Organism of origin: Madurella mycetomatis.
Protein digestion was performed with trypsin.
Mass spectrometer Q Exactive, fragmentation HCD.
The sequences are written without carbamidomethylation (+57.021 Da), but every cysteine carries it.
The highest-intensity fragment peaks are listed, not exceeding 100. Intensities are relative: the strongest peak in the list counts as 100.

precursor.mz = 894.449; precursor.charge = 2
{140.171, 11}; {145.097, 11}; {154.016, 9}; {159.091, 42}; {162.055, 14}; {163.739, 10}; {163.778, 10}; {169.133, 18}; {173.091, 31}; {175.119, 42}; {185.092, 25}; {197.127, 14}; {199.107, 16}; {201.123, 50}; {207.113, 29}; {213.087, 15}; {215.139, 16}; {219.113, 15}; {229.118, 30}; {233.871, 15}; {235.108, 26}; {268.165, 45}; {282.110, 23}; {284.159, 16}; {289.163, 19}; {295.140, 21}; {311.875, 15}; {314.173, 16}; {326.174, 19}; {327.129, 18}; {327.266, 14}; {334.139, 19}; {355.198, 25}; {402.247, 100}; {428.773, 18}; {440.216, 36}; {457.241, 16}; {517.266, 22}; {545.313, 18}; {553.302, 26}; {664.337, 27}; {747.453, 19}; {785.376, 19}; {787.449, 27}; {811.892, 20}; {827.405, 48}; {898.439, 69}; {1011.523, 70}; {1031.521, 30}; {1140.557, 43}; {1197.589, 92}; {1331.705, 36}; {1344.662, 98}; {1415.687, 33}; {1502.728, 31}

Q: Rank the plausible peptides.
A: {"ATLSAFGELAYFDINR": "very strong, 99%"}

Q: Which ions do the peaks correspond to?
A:
| m/z | ion |
|---|---|
| 175.119 | y1 |
| 289.163 | y2 |
| 402.247 | y3 |
| 517.266 | y4 |
| 664.337 | y5 |
| 827.405 | y6 |
| 898.439 | y7 |
| 1011.523 | y8 |
| 1140.557 | y9 |
| 1197.589 | y10 |
| 1344.662 | y11 |
| 1415.687 | y12 |
| 1502.728 | y13 |
| 173.091 | b2 |
| 268.165 | b3-H2O |
| 355.198 | b4-H2O |
| 145.097 | a2 |
| 197.127 | internal TL-H2O |
| 201.123 | internal LS |
| 207.113 | internal AY-CO |
| 215.139 | internal TL |
| 219.113 | internal AF |
| 229.118 | internal DI |
| 235.108 | internal AY |
| 314.173 | internal ELA |
| 334.139 | internal FGE |

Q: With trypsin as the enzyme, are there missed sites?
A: None were missed.

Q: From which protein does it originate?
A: G3BP-like protein (MMYC01_209049, A0A175VQY0), residues 408 to 423.

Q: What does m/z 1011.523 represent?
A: Ion y8 is the peak at m/z 1011.523: the last 8 residues (LAYFDINR), charge 1+.

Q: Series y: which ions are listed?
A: y1, y2, y3, y4, y5, y6, y7, y8, y9, y10, y11, y12 and y13.